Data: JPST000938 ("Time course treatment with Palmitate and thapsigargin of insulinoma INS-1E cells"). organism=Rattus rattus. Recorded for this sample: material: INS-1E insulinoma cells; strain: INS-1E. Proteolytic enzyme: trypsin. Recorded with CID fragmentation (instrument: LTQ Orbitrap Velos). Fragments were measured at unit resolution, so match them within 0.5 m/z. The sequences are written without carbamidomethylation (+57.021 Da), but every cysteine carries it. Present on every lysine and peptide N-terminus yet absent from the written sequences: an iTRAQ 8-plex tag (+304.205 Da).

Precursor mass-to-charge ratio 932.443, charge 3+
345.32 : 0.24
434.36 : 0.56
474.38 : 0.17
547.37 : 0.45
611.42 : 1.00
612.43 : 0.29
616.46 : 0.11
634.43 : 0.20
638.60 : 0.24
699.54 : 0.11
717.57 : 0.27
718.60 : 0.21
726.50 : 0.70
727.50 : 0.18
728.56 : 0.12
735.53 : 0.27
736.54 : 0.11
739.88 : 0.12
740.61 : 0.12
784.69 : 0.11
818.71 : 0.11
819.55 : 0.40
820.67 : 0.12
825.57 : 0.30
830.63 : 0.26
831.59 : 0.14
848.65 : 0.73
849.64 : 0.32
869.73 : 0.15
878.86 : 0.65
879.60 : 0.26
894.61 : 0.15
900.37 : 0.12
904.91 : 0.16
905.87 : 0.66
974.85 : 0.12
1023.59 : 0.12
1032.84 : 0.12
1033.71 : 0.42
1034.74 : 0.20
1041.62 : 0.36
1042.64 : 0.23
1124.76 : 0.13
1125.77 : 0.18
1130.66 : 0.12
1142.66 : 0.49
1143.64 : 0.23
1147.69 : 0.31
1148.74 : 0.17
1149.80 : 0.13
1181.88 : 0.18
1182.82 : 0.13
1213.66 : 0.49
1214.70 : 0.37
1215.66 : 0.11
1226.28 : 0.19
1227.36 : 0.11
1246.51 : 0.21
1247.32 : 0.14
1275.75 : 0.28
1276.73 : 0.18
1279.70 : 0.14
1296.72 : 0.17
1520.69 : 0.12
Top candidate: EISTLANNQCM[Oxidation]ATESVDHELGR - 99%
Modifications: oxidation on M11
Calculated mass: 2794.3169 Da
Matched intensity: 70%
Cleavages seen: 16 of 21
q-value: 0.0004
Neutral mass: 2794.307 Da
Assignments:
345.32 : 0.24 = y3
434.36 : 0.56 = b1
474.38 : 0.17 = y4
547.37 : 0.45 = b2
611.42 : 1.00 = y5
612.43 : 0.29 = y5 isotope
616.46 : 0.11 = b3-H2O
634.43 : 0.20 = b3
638.60 : 0.24 = b9++
699.54 : 0.11 = ?
717.57 : 0.27 = b4-H2O
718.60 : 0.21 = ?
726.50 : 0.70 = y6
727.50 : 0.18 = y6 isotope
728.56 : 0.12 = ?
735.53 : 0.27 = b4
736.54 : 0.11 = b4 isotope
739.88 : 0.12 = ?
740.61 : 0.12 = ?
784.69 : 0.11 = ?
818.71 : 0.11 = b12-H2O++
819.55 : 0.40 = ?
820.67 : 0.12 = ?
825.57 : 0.30 = y7
830.63 : 0.26 = b5-H2O
831.59 : 0.14 = b5-H2O isotope
848.65 : 0.73 = b5
849.64 : 0.32 = b5 isotope
869.73 : 0.15 = ?
878.86 : 0.65 = ?
879.60 : 0.26 = ?
894.61 : 0.15 = y8-H2O
900.37 : 0.12 = ?
904.91 : 0.16 = ?
905.87 : 0.66 = ?
974.85 : 0.12 = y17++
1023.59 : 0.12 = y9-H2O
1032.84 : 0.12 = ?
1033.71 : 0.42 = b7
1034.74 : 0.20 = b7 isotope
1041.62 : 0.36 = y9
1042.64 : 0.23 = y9 isotope
1124.76 : 0.13 = ?
1125.77 : 0.18 = ?
1130.66 : 0.12 = b8-NH3
1142.66 : 0.49 = y10
1143.64 : 0.23 = y10 isotope
1147.69 : 0.31 = b8
1148.74 : 0.17 = b8 isotope
1149.80 : 0.13 = ?
1181.88 : 0.18 = y21++
1182.82 : 0.13 = ?
1213.66 : 0.49 = y11
1214.70 : 0.37 = y11 isotope
1215.66 : 0.11 = ?
1226.28 : 0.19 = b19++
1227.36 : 0.11 = ?
1246.51 : 0.21 = ?
1247.32 : 0.14 = ?
1275.75 : 0.28 = b9
1276.73 : 0.18 = b9 isotope
1279.70 : 0.14 = ?
1296.72 : 0.17 = ?
1520.69 : 0.12 = y13